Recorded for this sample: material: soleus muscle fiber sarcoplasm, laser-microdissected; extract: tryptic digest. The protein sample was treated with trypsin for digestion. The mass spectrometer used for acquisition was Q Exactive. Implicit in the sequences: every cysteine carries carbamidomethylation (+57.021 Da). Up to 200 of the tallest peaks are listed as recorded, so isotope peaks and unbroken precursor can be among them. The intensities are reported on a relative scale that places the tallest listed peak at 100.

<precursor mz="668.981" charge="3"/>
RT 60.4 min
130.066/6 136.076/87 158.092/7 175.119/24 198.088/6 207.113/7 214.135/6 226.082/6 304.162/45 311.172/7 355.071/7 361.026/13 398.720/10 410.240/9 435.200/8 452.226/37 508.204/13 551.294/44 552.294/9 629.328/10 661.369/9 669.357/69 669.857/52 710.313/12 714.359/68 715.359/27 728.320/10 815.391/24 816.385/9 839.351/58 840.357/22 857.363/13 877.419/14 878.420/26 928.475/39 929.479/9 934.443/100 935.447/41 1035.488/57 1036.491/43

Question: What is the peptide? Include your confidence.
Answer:
- QPDTTGGAEITGYYVNYR	almost certain, 99%

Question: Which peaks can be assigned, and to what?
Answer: y7 at 934.443 | immonium Y at 136.076 | y5 at 714.359 | b9-H2O at 839.351 | y8 at 1035.488 | y4 at 551.294 | y8 isotope at 1036.491 | y7 isotope at 935.447 | y3 at 452.226 | y5 isotope at 715.359 | y1 at 175.119 | b9-H2O isotope at 840.357 | y6 at 877.419 | b9 at 857.363 | b8-H2O at 710.313 | b8 at 728.320 | y4 isotope at 552.294 | y3-NH3 at 435.200 | y1-NH3 at 158.092

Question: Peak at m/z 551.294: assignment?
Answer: The ion observed at m/z 551.294 is y4. It represents the last 4 residues (VNYR), charge 1+.

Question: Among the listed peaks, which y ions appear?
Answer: y1, y3, y4, y5, y6, y7 and y8.